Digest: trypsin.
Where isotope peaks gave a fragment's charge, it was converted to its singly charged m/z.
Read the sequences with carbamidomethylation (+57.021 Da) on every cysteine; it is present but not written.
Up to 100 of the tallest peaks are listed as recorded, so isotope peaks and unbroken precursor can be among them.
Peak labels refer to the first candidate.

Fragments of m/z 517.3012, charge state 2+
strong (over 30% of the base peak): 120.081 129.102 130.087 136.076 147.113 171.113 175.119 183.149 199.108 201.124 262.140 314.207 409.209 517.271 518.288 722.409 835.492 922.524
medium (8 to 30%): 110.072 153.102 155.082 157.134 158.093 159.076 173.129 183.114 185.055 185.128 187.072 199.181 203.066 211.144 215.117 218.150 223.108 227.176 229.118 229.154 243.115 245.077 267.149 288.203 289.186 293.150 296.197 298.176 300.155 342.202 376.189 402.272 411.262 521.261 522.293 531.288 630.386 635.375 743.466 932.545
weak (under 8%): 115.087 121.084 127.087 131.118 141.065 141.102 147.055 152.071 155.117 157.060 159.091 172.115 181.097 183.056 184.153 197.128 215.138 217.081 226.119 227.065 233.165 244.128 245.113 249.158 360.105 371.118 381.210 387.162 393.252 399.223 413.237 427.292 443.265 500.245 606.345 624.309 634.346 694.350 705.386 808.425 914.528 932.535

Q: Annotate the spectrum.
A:
y1: 147.113
y2: 262.140
y3: 409.209
y4: 522.293
y5: 635.375
y6: 722.409
y7: 835.492
y8: 932.545
b2: 199.108
b4: 399.223
y1-H2O: 129.102
y1-NH3: 130.087
y2-H2O: 244.128
y2-NH3: 245.113
y6-NH3: 705.386
y8-H2O: 914.528
b2-H2O: 181.097
b4-H2O: 381.210
a2: 171.113
internal-LSL-H2O: 296.197
internal-PLS: 298.176
internal-LSL: 314.207
internal-LFD: 376.189
internal-PLSL: 411.262
internal-LSLL: 427.292
immonium F: 120.081
immonium F 13C: 121.084
a2 13C: 172.115

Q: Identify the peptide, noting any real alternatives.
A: TPLSLLFDK
Match confidence: confident, 99%